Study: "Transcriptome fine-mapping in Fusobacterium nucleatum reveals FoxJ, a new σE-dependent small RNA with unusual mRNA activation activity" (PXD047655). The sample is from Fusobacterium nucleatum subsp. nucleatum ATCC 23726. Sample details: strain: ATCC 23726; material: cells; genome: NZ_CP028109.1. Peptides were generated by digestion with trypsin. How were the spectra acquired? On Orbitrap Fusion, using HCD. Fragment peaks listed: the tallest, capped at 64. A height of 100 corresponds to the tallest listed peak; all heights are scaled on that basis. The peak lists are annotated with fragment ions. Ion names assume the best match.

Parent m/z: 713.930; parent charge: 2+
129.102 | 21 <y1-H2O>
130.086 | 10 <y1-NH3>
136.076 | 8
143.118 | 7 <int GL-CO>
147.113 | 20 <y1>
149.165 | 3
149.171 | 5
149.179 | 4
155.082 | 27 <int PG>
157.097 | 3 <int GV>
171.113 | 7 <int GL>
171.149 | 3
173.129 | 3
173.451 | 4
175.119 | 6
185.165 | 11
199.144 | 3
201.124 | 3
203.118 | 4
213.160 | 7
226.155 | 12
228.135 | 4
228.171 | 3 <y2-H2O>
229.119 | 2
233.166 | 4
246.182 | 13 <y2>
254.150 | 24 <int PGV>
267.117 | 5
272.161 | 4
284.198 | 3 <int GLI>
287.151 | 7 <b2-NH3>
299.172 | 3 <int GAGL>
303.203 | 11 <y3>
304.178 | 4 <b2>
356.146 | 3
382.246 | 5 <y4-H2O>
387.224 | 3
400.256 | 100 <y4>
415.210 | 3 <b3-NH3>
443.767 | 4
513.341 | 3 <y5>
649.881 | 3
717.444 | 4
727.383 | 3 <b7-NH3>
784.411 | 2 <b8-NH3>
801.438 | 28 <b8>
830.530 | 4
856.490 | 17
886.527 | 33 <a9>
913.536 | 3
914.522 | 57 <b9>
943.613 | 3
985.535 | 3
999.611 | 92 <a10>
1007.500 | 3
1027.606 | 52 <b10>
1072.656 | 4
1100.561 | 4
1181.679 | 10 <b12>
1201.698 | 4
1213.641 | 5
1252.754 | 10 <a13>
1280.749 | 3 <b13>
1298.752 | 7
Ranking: {"FRQLAGAGLIPGVK": "99%"}
Chemical formula: C66H111N19O16; Calculated mass: 1425.8456 Da; Explained intensity: 77%; Cleavages seen: 7 of 13; Protein: Small ribosomal subunit protein uS14 (rpsN, D5RFB6); Measured neutral mass: 1425.845 Da